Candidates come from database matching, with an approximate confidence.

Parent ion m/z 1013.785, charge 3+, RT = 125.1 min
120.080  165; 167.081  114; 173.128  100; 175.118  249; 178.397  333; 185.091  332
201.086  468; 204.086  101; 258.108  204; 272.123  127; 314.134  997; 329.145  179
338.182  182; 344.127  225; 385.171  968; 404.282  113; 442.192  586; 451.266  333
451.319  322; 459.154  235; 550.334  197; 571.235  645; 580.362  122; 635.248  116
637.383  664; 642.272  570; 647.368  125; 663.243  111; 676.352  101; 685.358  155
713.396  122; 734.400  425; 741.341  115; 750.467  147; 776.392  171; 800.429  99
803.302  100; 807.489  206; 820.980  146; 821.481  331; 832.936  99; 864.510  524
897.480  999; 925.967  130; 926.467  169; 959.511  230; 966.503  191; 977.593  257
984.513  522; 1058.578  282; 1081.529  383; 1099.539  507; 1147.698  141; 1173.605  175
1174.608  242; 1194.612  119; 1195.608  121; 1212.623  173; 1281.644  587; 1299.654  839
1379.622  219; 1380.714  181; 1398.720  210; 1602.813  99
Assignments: 897.480 = y7; 314.134 = b3; 385.171 = b4; 1299.654 = y11; 571.235 = b6; 1281.644 = y11-18; 442.192 = b5; 642.272 = b7; 984.513 = y8; 1099.539 = y9; 201.086 = int AE; 1081.529 = y9-18; 451.266 = y3; 185.091 = b2; 175.118 = y1; 459.154 = int PMDD; 344.127 = int PMD; 1398.720 = y12; 258.108 = int EAG; 550.334 = y4; 966.503 = y8-18; 338.182 = y2; 1380.714 = y12-18; 329.145 = int AEAG; 1212.623 = y10; 120.080 = imm. F; 272.123 = int AEA; 713.396 = y5; 1195.608 = y10-18 M+1; 1194.612 = y10-18; 741.341 = b8; 167.081 = b2-18; 663.243 = int PMDDGF; 800.429 = y6; 1602.813 = y14
Peptide: [Acetyl]-AAEAGEAVAS[Phospho]PMDDGFVSLDSPSYVLYR - very likely
Modifications: acetylation on the N-terminus and phosphorylation on S10; Chemical formula: C130H196N31O49PS; Calculated mass: 3038.3257 Da; Bond coverage: 20 of 27; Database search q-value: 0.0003; Neutral mass: 3038.333 Da

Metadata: Material from Homo sapiens was analysed. Proteolytic enzyme: trypsin. For these measurements the instrument was Orbitrap Fusion Lumos and fragmentation was done by HCD.